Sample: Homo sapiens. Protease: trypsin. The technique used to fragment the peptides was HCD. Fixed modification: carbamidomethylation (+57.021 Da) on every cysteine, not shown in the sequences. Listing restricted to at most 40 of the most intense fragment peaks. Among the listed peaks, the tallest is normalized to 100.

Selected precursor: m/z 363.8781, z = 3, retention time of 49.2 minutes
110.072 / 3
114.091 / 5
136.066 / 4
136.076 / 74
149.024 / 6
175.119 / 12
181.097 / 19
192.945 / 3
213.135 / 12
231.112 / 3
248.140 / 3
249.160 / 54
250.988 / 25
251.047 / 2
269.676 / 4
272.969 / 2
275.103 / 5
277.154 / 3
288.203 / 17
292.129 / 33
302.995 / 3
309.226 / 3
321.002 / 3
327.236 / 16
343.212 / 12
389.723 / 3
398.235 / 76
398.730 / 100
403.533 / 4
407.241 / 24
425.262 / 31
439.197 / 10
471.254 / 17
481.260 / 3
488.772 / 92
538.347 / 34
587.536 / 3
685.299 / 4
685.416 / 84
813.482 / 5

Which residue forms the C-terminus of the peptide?
Arginine (R)

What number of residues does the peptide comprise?
Residue count: 8.

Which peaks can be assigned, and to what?
immonium H 110.072
immonium Y 136.076
y1 175.119
y3²⁺ 213.135
a2 249.160
y4²⁺ 269.676
b2 277.154
y2 288.203
internal YQ 292.129
y5²⁺ 343.212
y6-NH3²⁺ 398.730
y6²⁺ 407.241
y3 425.262
internal YQF 439.197
y7²⁺ 488.772
y4 538.347
y5 685.416

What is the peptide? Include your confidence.
  LYQFLHLR - near certain, 99%

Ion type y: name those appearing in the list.
y1, y2, y3, y4, y5, y6 and y7.